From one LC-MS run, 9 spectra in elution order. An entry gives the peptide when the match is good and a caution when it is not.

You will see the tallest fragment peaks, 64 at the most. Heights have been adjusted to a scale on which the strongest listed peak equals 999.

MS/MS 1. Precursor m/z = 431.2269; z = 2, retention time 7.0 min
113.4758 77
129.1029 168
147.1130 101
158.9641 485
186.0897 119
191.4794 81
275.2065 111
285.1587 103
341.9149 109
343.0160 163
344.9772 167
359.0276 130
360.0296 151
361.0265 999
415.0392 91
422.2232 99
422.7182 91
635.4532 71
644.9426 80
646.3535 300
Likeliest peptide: no reliable match

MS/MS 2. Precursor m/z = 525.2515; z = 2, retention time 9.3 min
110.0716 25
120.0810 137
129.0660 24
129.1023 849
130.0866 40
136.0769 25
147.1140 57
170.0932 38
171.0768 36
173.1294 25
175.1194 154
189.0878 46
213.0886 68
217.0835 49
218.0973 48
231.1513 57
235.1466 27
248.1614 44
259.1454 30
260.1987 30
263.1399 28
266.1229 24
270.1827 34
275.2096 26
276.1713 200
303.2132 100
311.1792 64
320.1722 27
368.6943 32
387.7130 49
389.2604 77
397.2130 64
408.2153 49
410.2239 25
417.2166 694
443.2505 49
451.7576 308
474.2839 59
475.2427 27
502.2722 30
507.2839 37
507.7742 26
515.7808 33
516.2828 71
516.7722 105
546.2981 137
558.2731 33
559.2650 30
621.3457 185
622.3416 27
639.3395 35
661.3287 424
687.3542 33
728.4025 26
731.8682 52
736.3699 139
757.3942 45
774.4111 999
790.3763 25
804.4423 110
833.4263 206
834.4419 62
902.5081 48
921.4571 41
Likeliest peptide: TDPDFGNKR
Reliability: fair, 65%
Not ruled out: none in contention
Annotated peaks: 120.0810 F immonium, 175.1194 y_1, 189.0878 a_2, 217.0835 b_2, 303.2132 y_2, 311.1792 y_5^2, 368.6943 y_6^2, 408.2153 y_7-H2O^2, 417.2166 y_7^2, 474.2839 y_4, 621.3457 y_5, 736.3699 y_6, 833.4263 y_7

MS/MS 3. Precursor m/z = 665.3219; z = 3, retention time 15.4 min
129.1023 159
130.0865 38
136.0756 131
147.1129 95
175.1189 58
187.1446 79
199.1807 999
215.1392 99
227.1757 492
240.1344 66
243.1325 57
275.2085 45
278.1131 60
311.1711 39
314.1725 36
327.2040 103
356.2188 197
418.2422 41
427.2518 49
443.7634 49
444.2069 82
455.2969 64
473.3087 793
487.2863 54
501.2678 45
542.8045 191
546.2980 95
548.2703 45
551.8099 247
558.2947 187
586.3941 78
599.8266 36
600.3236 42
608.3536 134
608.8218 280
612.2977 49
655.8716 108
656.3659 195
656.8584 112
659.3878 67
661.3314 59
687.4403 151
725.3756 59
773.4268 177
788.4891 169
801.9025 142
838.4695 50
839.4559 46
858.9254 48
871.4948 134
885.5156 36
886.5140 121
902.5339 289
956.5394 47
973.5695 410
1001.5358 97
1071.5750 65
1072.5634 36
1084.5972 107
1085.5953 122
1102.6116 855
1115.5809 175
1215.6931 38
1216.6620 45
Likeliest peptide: unassigned
Some peaks fit a peptide that may have been co-isolated: LIEANTTIPTKK [z=2] - 147.1129 y_1, 227.1757 b_2, 275.2085 y_2, 356.2188 b_3, 427.2518 b_4, 473.3087 y_4, 586.3941 y_5, 687.4403 y_6, 788.4891 y_7, 902.5339 y_8, 973.5695 y_9, 1102.6116 y_10, 1215.6931 y_11

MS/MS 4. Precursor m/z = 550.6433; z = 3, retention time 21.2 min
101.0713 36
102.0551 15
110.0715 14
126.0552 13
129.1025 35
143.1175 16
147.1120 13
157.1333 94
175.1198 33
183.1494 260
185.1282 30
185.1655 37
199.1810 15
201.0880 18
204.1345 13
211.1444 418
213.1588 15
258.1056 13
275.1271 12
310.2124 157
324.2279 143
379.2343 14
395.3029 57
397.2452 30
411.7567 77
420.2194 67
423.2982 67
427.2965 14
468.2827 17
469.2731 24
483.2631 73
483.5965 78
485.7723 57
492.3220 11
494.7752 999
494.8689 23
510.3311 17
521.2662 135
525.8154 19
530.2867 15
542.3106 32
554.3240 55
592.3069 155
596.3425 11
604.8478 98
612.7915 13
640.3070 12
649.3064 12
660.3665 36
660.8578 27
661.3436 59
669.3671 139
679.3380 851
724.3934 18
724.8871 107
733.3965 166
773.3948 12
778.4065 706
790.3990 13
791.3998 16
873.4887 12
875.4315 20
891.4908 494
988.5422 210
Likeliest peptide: ALQETGLDIQHIRR
Reliability: good, 90%
Not ruled out: none in contention
Intensity explained: 15%; Cleavages seen: 8 of 13; Protein match: Glucomannan 4-beta-mannosyltransferase (Celly_0819, F0RCW4); Order not fixed by the main ion series: A1-L2, I9-R13
Annotated peaks: 101.0713 Q immonium, 102.0551 E immonium, 110.0715 H immonium, 157.1333 a_2, 175.1198 y_1, 185.1282 b_2, 411.7567 y_6^2, 469.2731 y_7^2, 525.8154 y_8^2, 554.3240 y_9^2, 596.3425 y_10-NH3^2, 604.8478 y_10^2, 660.3665 y_11-H2O^2, 660.8578 y_11-NH3^2, 669.3671 y_11^2, 724.3934 y_12-H2O^2, 724.8871 y_12-NH3^2, 733.3965 y_12^2
Probable co-eluting peptide: IPLVSATGSTR [z=2] - 211.1444 b_2, 324.2279 b_3, 420.2194 y_4, 423.2982 b_4, 510.3311 b_5, 521.2662 y_5, 592.3069 y_6, 679.3380 y_7, 778.4065 y_8, 891.4908 y_9, 988.5422 y_10

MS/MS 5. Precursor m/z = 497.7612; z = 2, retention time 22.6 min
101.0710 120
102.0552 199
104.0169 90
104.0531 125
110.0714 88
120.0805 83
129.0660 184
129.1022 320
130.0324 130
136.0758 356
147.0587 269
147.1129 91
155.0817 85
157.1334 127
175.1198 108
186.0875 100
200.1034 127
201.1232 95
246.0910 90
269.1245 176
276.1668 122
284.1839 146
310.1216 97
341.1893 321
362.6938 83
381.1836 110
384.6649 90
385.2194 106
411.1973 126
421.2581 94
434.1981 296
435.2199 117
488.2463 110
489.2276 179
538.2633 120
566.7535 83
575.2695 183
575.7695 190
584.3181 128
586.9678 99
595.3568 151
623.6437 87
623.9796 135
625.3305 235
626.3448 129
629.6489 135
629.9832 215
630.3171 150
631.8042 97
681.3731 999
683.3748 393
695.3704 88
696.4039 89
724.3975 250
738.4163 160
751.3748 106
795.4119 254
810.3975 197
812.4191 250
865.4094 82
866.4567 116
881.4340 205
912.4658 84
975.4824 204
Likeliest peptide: IADFISNSK
Reliability: fair, 80%
Not ruled out: none in contention
Annotated peaks: 120.0805 F immonium, 129.1022 y_1-H2O, 147.1129 y_1, 157.1334 a_2, 435.2199 y_4, 695.3704 y_6, 810.3975 y_7, 881.4340 y_8

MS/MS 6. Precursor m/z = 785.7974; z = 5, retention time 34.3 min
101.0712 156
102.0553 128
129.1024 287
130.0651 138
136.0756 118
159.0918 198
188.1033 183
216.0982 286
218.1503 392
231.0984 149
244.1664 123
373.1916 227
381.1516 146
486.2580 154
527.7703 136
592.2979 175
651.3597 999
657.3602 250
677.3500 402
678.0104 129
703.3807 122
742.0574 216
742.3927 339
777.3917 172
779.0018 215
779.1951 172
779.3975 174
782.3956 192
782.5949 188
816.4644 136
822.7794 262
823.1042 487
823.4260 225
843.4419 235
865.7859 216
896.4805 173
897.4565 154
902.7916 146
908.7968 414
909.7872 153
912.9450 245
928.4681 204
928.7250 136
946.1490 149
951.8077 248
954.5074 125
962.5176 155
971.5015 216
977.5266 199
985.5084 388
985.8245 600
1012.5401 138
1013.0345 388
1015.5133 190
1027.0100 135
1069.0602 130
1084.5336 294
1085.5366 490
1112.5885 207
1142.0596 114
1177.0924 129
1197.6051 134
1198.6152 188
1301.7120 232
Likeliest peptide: no reliable match

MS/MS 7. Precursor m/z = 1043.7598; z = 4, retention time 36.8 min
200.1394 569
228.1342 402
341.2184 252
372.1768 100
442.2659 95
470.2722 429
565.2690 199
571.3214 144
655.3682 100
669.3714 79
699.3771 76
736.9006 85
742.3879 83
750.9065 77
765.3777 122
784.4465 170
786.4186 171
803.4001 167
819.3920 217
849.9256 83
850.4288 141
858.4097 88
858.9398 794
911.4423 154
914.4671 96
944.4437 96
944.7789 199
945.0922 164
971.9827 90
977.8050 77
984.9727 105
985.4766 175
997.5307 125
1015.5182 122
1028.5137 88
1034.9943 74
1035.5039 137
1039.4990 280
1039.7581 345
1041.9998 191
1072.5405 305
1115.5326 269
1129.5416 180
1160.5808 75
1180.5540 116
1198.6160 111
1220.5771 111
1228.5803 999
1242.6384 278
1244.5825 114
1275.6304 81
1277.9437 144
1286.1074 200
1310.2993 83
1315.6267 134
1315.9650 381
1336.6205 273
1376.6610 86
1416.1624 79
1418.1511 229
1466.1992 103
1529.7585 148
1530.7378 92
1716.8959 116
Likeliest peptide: unidentified

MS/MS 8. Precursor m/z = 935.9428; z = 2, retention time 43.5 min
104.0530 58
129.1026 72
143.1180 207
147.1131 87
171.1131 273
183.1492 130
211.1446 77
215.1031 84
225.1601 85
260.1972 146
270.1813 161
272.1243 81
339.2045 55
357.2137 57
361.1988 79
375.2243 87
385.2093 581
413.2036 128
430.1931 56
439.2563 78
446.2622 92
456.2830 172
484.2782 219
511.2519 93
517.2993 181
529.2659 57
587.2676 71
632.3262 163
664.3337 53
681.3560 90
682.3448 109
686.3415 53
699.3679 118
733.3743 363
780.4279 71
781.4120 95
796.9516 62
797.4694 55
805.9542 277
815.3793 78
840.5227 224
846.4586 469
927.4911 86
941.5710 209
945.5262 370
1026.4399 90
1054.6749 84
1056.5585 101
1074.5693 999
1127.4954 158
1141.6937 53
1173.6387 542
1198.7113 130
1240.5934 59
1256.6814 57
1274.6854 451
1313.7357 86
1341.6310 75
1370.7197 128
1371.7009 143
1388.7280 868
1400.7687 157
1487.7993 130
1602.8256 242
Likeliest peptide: ATDELTITGMASFGDWR
Reliability: tentative, 60%
Not ruled out: none in contention
Annotated peaks: 104.0530 M immonium, 361.1988 y_2, 1026.4399 y_9, 1127.4954 y_10, 1240.5934 y_11, 1341.6310 y_12
Probable co-eluting peptide: GLVDVNTVEVLTDAADIK [z=2] - 147.1131 y_1, 171.1131 b_2, 260.1972 y_2, 270.1813 b_3, 375.2243 y_3, 385.2093 b_4, 446.2622 y_4, 484.2782 b_5, 517.2993 y_5, 632.3262 y_6, 699.3679 b_7, 733.3743 y_7, 846.4586 y_8, 945.5262 y_9, 1074.5693 y_10, 1173.6387 y_11, 1274.6854 y_12, 1388.7280 y_13, 1487.7993 y_14, 1602.8256 y_15

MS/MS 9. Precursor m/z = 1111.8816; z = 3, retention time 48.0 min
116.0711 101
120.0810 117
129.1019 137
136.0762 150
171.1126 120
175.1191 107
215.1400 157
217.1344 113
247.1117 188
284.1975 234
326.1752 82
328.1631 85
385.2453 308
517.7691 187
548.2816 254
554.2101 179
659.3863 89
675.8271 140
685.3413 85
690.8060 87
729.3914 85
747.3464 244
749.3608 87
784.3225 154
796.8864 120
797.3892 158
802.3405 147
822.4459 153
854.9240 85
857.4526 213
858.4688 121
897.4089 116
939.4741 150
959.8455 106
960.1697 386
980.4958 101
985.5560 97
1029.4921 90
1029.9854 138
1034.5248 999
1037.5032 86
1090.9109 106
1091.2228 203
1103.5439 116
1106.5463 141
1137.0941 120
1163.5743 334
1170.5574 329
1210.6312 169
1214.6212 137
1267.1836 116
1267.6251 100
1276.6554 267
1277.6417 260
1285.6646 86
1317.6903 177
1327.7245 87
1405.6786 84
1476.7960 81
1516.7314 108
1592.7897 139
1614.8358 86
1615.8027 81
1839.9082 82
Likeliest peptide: YINVFRDFDPTFVEANELEPDYSVLNAR
Reliability: good, 90%
Not ruled out: none in contention
Intensity explained: 33%; Cleavages seen: 9 of 27; Protein match: Metalloprotease (Celly_2780, F0RB20); Order not fixed by the main ion series: Y1-D9, T11-N16, P20-D21, S23-A27
Annotated peaks: 120.0810 F immonium, 136.0762 Y immonium, 175.1191 y_1, 517.7691 y_9^2, 659.3863 y_6, 675.8271 b_11-H2O^2, 749.3608 b_12-H2O^2, 822.4459 y_7, 1029.4921 b_17^2, 1029.9854 b_17^2 isotope, 1034.5248 y_9, 1163.5743 y_10, 1170.5574 b_9, 1267.6251 b_10, 1276.6554 y_11, 1405.6786 y_12

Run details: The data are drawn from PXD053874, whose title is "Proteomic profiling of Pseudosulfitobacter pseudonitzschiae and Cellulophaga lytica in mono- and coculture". The study's record names Cellulophaga lytica and Pseudosulfitobacter pseudonitzschiae. Sample details: material: cells from agar colonies; medium: RMAR agar (1.2% agar). The protease used was trypsin. MS2 spectra: HCD, acquired on Orbitrap Exploris 480.